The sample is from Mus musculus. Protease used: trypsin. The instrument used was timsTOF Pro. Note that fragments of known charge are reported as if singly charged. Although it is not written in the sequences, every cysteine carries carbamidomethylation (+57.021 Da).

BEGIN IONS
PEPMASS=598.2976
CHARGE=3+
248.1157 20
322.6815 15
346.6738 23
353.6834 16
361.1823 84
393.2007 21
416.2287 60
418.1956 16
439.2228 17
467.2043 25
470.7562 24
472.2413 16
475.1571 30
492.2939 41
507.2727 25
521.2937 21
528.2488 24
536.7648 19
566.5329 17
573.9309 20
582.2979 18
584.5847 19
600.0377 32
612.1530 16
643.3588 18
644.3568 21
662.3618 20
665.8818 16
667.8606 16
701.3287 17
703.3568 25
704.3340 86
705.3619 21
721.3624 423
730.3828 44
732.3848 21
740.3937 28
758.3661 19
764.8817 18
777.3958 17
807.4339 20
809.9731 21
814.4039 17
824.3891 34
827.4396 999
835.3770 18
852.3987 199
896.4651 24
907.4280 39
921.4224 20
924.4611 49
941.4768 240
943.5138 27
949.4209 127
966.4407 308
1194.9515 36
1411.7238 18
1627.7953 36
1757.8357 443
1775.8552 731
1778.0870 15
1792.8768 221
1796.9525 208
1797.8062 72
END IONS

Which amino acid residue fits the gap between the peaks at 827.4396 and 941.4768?
The observed gap, 114.0372, agrees with the residue mass of asparagine (N), 114.0429.

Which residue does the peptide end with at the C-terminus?
Phenylalanine [F].

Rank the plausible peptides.
1) QHILNDMNPSNLHLF	firm, 99%

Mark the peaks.
416.2287  y3
643.3588  y5
730.3828  y6
827.4396  y7
941.4768  y8
536.7648  y9++
492.2939  b4
721.3624  b6
361.1823  b6++
852.3987  b7
966.4407  b8
1627.7953  b14
814.4039  b14++
924.4611  y8-NH3
528.2488  y9-NH3++
824.3891  y14-NH3++
248.1157  b2-H2O
703.3568  b6-H2O
704.3340  b6-NH3
835.3770  b7-NH3
418.1956  b7-NH3++
949.4209  b8-NH3
1792.8768  parent
475.1571  NDMN internal
662.3618  PSNLHL internal

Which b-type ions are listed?
b4, b6, b7, b8 and b14.

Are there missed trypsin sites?
No.

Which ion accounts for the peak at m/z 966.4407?
It is b8 at m/z 966.4407: the first 8 residues (QHILNDMN), charge 1+.

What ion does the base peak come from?
m/z 827.4396 is labelled y7, which refers to the last 7 residues (PSNLHLF), charge 1+.